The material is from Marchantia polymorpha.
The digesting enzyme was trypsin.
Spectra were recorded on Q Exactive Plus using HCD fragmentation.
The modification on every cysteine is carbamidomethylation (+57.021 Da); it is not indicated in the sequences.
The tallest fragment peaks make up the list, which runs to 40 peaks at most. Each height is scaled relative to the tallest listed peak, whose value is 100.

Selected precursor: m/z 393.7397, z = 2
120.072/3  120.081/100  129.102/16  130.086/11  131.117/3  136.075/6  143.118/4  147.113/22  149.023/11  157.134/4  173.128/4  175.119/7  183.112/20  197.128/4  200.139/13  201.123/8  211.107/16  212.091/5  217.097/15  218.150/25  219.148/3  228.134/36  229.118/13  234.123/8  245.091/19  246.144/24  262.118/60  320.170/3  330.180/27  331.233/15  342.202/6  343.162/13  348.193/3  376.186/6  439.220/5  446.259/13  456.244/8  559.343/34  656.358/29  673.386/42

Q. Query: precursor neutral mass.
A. The calculation (m/z − 1.00728) × 2 returns 785.465 Da.

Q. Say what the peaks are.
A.
147.113  y1+
218.150  y2+
331.233  y3+
446.259  y4+
559.343  y5+
673.386  y6+
228.134  b2+
456.244  b4+
129.102  y1-H2O+
130.086  y1-NH3+
201.123  y2-NH3+
656.358  y6-NH3+
211.107  b2-NH3+
439.220  b4-NH3+
200.139  a2+
229.118  internal LD
342.202  internal LDI
343.162  internal NLD

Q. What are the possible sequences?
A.
1) LNLDIAK (0.99)

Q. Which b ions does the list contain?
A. b2 and b4.

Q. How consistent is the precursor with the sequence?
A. The computed m/z is 393.7396; the error is therefore +0.2 ppm.

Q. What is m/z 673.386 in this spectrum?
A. The ion y6+ accounts for m/z 673.386: the last 6 residues (NLDIAK), charge 1+.